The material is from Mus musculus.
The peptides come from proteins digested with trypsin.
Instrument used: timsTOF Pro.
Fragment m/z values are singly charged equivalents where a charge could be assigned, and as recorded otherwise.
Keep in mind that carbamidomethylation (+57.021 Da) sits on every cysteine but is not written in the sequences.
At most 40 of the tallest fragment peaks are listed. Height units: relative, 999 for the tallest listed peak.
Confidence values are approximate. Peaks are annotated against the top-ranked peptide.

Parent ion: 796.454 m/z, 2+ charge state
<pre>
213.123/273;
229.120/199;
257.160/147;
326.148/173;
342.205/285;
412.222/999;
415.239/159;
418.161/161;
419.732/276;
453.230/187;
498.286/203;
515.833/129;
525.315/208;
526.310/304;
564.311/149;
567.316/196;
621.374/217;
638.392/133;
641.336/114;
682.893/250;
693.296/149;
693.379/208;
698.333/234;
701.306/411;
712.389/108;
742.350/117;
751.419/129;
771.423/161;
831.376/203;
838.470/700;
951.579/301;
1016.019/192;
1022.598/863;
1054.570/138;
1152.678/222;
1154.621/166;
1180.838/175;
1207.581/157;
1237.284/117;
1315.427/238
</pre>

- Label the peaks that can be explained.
  412.222: y3
525.315: y4
638.392: y5
838.470: y7
951.579: y8
1022.598: y9
229.120: b2
342.205: b3
257.160: y2-H2O
621.374: y5-NH3
567.316: y10-H2O++

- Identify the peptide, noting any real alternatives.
  DLLVEALAEILHQK 0.99

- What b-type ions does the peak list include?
  b2 and b3.